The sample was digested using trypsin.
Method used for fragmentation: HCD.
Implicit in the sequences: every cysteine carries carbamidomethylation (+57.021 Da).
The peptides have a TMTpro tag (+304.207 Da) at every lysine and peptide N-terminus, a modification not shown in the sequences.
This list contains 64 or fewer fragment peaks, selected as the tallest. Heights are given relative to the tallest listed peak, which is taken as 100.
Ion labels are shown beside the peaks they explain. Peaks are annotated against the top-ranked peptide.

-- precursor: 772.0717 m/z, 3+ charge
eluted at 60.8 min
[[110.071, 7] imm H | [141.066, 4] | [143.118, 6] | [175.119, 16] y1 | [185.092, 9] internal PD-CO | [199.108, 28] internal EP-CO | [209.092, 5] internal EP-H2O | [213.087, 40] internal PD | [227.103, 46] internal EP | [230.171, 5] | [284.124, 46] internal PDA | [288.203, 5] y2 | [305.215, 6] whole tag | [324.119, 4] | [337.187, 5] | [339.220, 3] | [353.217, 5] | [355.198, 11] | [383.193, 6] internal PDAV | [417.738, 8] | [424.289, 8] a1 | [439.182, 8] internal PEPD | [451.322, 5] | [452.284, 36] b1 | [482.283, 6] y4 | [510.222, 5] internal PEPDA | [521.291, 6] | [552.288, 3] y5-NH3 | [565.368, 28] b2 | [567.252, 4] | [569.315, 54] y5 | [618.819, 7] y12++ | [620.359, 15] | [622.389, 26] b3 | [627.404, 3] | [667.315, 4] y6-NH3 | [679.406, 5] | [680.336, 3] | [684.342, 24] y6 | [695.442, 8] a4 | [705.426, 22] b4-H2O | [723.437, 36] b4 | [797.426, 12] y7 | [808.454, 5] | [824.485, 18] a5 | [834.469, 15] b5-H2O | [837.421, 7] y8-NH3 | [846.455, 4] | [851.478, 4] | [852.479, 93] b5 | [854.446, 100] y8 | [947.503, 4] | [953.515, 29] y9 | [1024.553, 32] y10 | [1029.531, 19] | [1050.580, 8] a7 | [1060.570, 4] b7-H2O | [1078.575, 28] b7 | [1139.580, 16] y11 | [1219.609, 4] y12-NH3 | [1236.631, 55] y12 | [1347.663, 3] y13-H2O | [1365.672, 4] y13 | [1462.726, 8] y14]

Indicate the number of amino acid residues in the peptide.
Its length is 19 residues.

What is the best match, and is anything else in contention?
1) FLGTEPEPDAVGLDSGHIR, 0.99

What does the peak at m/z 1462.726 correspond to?
The peak at m/z 1462.726 is assigned to y14, which represents the last 14 residues (PEPDAVGLDSGHIR), charge 1+.

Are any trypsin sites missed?
No, none.

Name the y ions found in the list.
y1, y2, y4, y5, y6, y7, y8, y9, y10, y11, y12, y13 and y14.